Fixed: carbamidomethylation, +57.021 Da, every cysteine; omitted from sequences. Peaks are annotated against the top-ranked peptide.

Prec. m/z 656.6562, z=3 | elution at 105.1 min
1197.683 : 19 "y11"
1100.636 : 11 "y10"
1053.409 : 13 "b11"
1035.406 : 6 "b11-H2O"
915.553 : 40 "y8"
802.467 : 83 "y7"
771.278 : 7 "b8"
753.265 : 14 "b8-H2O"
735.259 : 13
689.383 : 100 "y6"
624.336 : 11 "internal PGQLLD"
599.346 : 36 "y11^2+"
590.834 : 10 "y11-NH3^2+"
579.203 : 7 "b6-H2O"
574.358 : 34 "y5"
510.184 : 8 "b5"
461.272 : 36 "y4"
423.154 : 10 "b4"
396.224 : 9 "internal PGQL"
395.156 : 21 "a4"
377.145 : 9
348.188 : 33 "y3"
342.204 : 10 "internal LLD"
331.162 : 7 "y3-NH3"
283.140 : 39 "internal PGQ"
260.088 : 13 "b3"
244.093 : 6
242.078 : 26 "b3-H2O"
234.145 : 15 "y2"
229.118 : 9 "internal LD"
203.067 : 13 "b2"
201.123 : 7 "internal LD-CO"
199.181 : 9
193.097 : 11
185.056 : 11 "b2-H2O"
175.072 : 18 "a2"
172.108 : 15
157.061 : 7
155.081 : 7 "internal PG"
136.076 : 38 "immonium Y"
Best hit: DSGYSSSSPGQLLDILNSK
Est. probability: 0.99
Mods: none
Error: -0.8 ppm
Cleavages seen: 13 of 18
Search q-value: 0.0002
Protein's organism: Saccharomyces cerevisiae
Residues whose order the peaks leave open: D1-S2, G10-Q11, S18-K19

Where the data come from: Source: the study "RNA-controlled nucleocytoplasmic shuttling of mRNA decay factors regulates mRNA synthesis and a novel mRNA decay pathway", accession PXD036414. Biological source: Saccharomyces cerevisiae. Recorded for this sample: treatment: anti-FLAG pull-down (bait Xrn1-FLAG); extract: SDS-PAGE in-gel tryptic digest. The digestion used trypsin. Spectra from Q Exactive, fragmentation method HCD.